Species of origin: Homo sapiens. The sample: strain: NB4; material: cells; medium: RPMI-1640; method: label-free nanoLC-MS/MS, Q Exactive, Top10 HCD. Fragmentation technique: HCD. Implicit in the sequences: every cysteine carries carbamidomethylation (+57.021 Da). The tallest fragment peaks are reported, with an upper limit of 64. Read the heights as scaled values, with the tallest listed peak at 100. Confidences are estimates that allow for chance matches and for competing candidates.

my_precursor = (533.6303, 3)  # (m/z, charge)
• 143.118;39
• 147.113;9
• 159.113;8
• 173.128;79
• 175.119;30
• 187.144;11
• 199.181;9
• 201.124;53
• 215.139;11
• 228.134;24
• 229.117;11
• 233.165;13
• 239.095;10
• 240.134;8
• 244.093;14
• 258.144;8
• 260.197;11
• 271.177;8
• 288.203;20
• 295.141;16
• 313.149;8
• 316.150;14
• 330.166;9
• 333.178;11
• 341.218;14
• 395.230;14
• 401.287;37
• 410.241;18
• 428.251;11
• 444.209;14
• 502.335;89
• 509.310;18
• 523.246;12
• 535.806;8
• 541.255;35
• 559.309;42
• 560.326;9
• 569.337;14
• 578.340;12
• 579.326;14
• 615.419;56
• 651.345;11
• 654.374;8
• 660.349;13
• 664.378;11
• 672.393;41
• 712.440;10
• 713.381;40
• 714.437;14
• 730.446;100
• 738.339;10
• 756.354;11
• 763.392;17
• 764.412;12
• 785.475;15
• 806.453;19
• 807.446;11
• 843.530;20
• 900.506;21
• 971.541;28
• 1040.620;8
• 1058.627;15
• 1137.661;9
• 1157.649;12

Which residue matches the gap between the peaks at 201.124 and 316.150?
The gap amounts to 115.026; the matching residue is aspartate (D) at residue mass 115.027.

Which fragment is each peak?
{"y1 +R": 175.12, "y2 +I": 288.20, "y3 +L": 401.29, "y4 +T": 502.34, "y5 +L": 615.42, "y6 +D": 730.45, "y7 +L": 843.53, "y10 +GGT": 1058.63, "y11²⁺ +P": 578.34, "b2 +SL": 201.12, "b3 +D": 316.15, "b4 +Q": 444.21, "b8": 756.35, "y2-NH3": 271.18, "y6-H2O": 712.44, "y10-H2O": 1040.62, "y11-H2O": 1137.66, "y11-H2O²⁺": 569.34, "b5-H2O": 523.25, "b8-H2O": 738.34, "a2": 173.13, "int TL-CO": 187.14, "int TL": 215.14, "int LD": 229.12, "int DQ": 244.09, "int PGGT": 313.15, "int TLD": 330.17}

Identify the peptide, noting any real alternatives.
SLDQPGGTLDLTLIR
P(correct): 0.99

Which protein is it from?
Transcription intermediary factor 1-beta (TRIM28, Q13263), residues 730 to 744.

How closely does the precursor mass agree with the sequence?
Using the theoretical m/z of 533.6298, one obtains an error of +1.0 ppm.